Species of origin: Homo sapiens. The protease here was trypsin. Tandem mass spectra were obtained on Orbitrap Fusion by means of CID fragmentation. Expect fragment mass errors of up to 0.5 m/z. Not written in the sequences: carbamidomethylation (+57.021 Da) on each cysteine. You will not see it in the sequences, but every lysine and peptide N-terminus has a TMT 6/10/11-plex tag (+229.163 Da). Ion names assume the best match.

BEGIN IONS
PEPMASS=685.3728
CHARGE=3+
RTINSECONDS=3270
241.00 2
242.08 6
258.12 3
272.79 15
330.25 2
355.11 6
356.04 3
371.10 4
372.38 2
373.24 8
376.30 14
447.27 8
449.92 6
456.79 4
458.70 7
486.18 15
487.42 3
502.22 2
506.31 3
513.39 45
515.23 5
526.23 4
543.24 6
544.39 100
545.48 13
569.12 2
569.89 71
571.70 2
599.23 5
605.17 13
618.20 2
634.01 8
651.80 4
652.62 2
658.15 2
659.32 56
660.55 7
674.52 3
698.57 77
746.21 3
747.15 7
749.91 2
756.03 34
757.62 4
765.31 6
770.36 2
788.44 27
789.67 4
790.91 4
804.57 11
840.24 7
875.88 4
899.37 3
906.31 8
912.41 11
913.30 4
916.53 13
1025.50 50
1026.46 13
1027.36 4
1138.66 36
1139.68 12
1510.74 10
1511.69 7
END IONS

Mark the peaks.
272.79 (y(3)++), 330.25 (y(4)++), 376.30 (y(1)), 447.27 (y(2)), 458.70 (y(6)++), 506.31 (b(2)), 513.39 (b(6)++), 515.23 (y(7)++), 544.39 (y(3)), 545.48 (y(3) isotope), 569.89 (b(7)++), 605.17 (b(3)), 634.01 (b(8)++), 659.32 (y(4)), 698.57 (b(9)++), 756.03 (b(10)++), 765.31 (b(4)), 770.36 (y(5)-H2O), 788.44 (y(5)), 804.57 (b(11)++), 912.41 (b(5)), 913.30 (b(5) isotope), 916.53 (y(6)), 1025.50 (b(6)), 1026.46 (b(6) isotope), 1138.66 (b(7)), 1139.68 (b(7) isotope), 1510.74 (b(10)), 1511.69 (b(10) isotope)

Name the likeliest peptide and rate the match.
EFVCFLLQEDPAK
Estimated confidence: 0.99